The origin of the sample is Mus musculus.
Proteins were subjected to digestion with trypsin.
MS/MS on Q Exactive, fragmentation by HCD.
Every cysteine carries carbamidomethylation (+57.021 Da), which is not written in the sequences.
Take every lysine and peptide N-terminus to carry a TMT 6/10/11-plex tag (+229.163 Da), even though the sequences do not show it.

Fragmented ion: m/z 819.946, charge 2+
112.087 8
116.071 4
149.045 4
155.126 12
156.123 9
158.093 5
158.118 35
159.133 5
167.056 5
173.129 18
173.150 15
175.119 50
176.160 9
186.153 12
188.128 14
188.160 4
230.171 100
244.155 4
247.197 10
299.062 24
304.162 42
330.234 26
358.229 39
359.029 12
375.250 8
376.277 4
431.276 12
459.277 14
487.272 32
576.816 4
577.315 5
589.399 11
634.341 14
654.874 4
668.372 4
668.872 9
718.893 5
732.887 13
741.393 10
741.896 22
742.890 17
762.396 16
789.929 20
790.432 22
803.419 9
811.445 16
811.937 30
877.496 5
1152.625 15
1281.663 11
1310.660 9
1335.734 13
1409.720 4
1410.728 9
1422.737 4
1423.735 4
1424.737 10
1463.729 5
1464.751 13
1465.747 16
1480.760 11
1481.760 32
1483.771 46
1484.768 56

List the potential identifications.
QEFQSKEER [very strong, 98%]

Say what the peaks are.
imm(R-NH3) (112.087); y1-NH3 (158.093); y1 (175.119); tag ion (230.171); y2 (304.162); a1 (330.234); b1 (358.229); a2 (459.277); b2 (487.272); y7^2+ (576.816); y7^2+ isotope (577.315); b3 (634.341); b7^2+ (668.372); b8^2+ (732.887); b4 (762.396); y5 (877.496); y7 (1152.625); y8 (1281.663); b7 (1335.734)

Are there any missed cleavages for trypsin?
Missed sites: 1, after K6.

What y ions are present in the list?
y1, y2, y5, y7 and y8.

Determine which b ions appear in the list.
b1, b2, b3, b4, b7 and b8.